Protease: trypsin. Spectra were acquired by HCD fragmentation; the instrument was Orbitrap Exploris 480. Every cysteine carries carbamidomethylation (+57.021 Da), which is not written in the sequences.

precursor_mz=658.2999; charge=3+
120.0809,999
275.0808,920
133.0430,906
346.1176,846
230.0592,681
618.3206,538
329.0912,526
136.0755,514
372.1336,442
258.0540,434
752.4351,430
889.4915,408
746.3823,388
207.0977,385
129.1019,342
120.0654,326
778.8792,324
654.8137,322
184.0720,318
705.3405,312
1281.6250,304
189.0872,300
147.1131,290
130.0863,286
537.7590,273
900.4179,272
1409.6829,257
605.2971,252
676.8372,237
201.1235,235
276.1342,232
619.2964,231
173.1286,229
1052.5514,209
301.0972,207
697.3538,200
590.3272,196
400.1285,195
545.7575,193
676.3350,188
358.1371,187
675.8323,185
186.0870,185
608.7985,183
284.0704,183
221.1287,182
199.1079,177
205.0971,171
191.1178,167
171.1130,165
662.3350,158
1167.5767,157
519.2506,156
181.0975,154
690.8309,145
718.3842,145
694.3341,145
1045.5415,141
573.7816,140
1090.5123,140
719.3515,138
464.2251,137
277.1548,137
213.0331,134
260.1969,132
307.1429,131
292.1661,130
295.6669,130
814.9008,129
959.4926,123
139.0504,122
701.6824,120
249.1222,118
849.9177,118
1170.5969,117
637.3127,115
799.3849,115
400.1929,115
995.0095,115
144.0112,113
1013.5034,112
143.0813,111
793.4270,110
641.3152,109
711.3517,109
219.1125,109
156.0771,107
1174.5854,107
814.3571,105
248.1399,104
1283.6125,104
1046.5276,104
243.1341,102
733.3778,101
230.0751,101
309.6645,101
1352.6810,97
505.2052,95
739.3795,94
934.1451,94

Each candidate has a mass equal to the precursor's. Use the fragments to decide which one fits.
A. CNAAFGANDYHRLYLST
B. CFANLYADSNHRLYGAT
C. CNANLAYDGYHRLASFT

Result: A, CNAAFGANDYHRLYLST.

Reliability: very likely, 90%
Identified fragments:
- 120.07: y(1)
- 120.08: imm. F
- 133.04: a(1)
- 136.08: imm. Y
- 143.08: internal-AA
- 173.13: internal-LS-CO
- 186.09: internal-NA
- 189.09: y(2)-H2O
- 191.12: internal-AF-CO
- 201.12: internal-LS
- 205.10: internal-FG
- 207.10: y(2)
- 219.11: internal-AF
- 230.08: internal-ND
- 258.05: b(2)-NH3
- 275.08: b(2)
- 276.13: internal-AFG
- 277.15: internal-LY
- 329.09: b(3)-NH3
- 346.12: b(3)
- 358.14: internal-GAND
- 400.13: b(4)-NH3
- 641.32: y(10) 2+
- 676.84: y(11) 2+
- 705.34: y(12) 2+
- 752.44: y(6)
- 778.88: y(13) 2+
- 849.92: y(15) 2+
- 889.49: y(7)
- 1052.55: y(8)
- 1167.58: y(9)
- 1281.63: y(10)
- 1409.68: y(12)